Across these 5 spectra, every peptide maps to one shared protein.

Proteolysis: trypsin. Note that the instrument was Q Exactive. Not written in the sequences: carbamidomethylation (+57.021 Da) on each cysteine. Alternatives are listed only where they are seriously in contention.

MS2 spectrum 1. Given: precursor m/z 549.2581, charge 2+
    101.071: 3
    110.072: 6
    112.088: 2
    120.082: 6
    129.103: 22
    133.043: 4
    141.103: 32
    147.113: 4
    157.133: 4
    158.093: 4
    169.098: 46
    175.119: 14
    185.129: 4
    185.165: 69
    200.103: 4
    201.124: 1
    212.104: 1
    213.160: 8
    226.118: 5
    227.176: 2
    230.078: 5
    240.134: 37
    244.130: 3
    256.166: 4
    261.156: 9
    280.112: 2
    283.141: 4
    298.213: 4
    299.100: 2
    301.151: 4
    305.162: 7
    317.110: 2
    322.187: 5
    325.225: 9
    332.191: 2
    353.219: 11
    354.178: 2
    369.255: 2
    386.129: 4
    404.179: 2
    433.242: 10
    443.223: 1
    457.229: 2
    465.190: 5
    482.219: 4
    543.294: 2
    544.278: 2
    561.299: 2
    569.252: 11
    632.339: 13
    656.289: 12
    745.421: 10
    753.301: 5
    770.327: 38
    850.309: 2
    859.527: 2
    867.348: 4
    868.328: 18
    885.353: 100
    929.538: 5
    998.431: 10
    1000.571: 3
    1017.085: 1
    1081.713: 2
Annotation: 175.12 (y1 +R), 322.19 (y2 +F), 482.22 (y3 +C), 569.25 (y4 +S), 656.29 (y5 +S), 770.33 (y6 +N), 885.35 (y7 +D), 998.43 (y8 +I), 213.16 (b2 +VI), 158.09 (y1-NH3), 305.16 (y2-NH3), 465.19 (y3-NH3), 753.30 (y6-NH3), 867.35 (y7-H2O), 868.33 (y7-NH3), 185.17 (a2), 230.08 (internal DN), 299.10 (internal DNS-H2O), 317.11 (internal DNS), 112.09 (imm. R-NH3), 120.08 (imm. F), 133.04 (imm. C(cam))
Candidate peptides:
1) VIDNSSCFR (confidence 99%)

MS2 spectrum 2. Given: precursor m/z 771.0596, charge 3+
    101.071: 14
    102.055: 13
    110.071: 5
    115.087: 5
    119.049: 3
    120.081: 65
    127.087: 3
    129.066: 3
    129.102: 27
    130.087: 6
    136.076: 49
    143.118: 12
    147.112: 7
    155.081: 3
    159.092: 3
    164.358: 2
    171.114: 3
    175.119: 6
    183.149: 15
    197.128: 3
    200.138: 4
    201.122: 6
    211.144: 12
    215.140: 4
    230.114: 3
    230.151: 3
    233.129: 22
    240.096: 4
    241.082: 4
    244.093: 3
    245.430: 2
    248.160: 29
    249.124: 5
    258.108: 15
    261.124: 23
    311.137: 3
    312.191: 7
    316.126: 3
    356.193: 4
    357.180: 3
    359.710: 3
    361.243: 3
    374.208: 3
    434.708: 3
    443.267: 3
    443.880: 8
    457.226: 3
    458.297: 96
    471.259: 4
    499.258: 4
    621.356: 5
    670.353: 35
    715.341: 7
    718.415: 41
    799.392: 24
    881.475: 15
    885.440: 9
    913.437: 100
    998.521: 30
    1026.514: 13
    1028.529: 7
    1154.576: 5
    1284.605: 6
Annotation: 147.11 (y1 +K), 248.16 (y2 +T), 361.24 (y3 +I), 458.30 (y4 +P), 621.36 (y5 +Y), 718.42 (y6 +P), 359.71 (y6(2+)), 881.48 (y7 +Y), 1028.53 (y8 +F), 171.11 (b2 +GL), 670.35 (b6), 799.39 (b7 +E), 913.44 (b8 +N), 457.23 (b8(2+)), 1026.51 (b9 +I), 1154.58 (b10 +Q), 129.10 (y1-H2O), 130.09 (y1-NH3), 230.15 (y2-H2O), 143.12 (a2), 885.44 (a8), 998.52 (a9), 183.15 (internal PI-CO), 197.13 (internal IT-H2O), 211.14 (internal PI), 215.14 (internal IT), 230.11 (internal QE-CO), 233.13 (internal YP-CO), 240.10 (internal QE-H2O), 244.09 (internal EN), 258.11 (internal QE), 261.12 (internal YP), 311.14 (internal FY), 312.19 (internal PIT), 356.19 (internal NIQ), 374.21 (internal YPI), 471.26 (internal PYPI), 101.07 (imm. Q), 102.06 (imm. E), 120.08 (imm. F), 136.08 (imm. Y)
Candidate peptides:
1) GLRDLDENIQEFYPYPITK (confidence 99%)

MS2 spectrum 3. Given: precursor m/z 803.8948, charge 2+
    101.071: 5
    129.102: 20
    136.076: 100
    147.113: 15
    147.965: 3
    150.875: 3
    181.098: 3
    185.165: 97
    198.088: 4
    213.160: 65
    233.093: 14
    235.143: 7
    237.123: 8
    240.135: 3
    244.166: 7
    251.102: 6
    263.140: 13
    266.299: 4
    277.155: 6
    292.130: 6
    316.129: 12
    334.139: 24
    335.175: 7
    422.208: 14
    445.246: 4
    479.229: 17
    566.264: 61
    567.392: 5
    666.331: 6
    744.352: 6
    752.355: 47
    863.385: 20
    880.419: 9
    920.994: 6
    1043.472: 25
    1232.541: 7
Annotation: 147.11 (y1 +K), 335.18 (y3 +GM), 422.21 (y4 +S), 479.23 (y5 +G), 566.26 (y6 +S), 752.36 (y8 +SV), 880.42 (y9 +Q), 213.16 (b2 +IV), 129.10 (y1-H2O), 445.25 (b4-H2O), 185.17 (a2), 233.09 (internal YS-H2O), 235.14 (internal VY-CO), 251.10 (internal YS), 263.14 (internal VY), 292.13 (internal YQ), 101.07 (imm. Q), 136.08 (imm. Y)
Candidate peptides:
1) IVYSTYQSVSGSGMK (confidence 99%)

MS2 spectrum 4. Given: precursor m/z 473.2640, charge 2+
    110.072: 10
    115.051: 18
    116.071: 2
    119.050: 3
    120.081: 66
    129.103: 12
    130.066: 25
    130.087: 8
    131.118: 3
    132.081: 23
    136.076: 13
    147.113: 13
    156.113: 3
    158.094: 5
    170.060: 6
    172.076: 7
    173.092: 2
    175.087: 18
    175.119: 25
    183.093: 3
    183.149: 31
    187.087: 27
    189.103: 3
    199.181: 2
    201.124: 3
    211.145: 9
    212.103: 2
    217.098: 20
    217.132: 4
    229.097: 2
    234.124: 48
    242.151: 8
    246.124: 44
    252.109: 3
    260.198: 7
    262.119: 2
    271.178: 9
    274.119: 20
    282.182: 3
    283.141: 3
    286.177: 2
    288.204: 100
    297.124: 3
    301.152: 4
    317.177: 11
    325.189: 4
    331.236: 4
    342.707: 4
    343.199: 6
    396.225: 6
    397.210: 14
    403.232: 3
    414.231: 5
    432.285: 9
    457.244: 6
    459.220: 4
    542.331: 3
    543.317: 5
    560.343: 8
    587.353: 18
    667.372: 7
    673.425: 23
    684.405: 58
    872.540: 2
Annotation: 175.12 (y1 +R), 288.20 (y2 +I), 403.23 (y3 +D), 587.35 (y5 +IA), 684.41 (y6 +P), 342.71 (y6(2+)), 262.12 (b2 +NF), 158.09 (y1-NH3), 271.18 (y2-NH3), 457.24 (y4-NH3), 234.12 (a2), 183.15 (internal PI-CO), 211.15 (internal PI), 282.18 (internal PIA), 397.21 (internal PIAD), 120.08 (imm. F)
Candidate peptides:
1) NFPIADIR (confidence 99%)
Probably co-isolated: SWIQTALK/2 at m/z 473.77, with 147.11 (y1), 260.20 (y2), 274.12 (b2), 331.24 (y3), 432.29 (y4), 560.34 (y5), 673.43 (y6)

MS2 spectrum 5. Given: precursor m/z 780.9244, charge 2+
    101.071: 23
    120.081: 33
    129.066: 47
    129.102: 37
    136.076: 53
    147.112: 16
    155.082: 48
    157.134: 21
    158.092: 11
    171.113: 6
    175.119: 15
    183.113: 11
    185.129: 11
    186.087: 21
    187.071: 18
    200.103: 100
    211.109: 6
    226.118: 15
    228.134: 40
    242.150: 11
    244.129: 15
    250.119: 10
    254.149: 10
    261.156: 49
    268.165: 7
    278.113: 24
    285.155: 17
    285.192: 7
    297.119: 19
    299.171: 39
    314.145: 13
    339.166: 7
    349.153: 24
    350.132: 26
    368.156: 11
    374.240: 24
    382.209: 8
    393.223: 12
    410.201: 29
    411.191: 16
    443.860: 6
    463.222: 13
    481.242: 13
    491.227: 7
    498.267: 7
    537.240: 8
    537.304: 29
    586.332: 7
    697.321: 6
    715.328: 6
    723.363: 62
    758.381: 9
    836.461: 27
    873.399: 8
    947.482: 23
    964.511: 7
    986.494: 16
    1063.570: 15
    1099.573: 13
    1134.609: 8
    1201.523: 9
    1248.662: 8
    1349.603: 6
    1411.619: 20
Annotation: 147.11 (y1 +K), 261.16 (y2 +N), 374.24 (y3 +L), 537.30 (y4 +Y), 723.36 (y6 +GE), 964.51 (y8 +QI), 1063.57 (y9 +V), 1134.61 (y10 +A), 1248.66 (y11 +N), 129.07 (b2 +GA), 200.10 (b3 +A), 498.27 (b6 +LNA), 129.10 (y1-H2O), 244.13 (y2-NH3), 947.48 (y8-NH3), 410.20 (b5-NH3), 481.24 (b6-NH3), 101.07 (a2), 157.13 (internal AL-CO), 158.09 (internal NA-CO), 171.11 (internal AV), 185.13 (internal AL), 186.09 (internal NA), 187.07 (internal GE), 228.13 (internal LN), 242.15 (internal QI), 285.16 (internal NAV), 299.17 (internal ALN), 463.22 (internal IGEY), 136.08 (imm. Y)
Candidate peptides:
1) GAALNAVQIGEYLNK (confidence 99%)
Probably co-isolated: NYALLIDGDNISPR/2 at m/z 780.91, with 175.12 (y1), 278.11 (b2), 349.15 (b3), 586.33 (y5), 758.38 (y7), 986.49 (y9), 1099.57 (y10)

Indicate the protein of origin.
Aspartate-semialdehyde dehydrogenase (asd, A0AAE6M775, Treponema phagedenis).

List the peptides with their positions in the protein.
NFPIADIR (25-32), VIDNSSCFR (90-98), IVYSTYQSVSGSGMK (148-162), GLRDLDENIQEFYPYPITK (163-181), GAALNAVQIGEYLNK (307-321).

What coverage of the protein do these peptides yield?
The protein has 324 residues and they cover 66 of them (20%).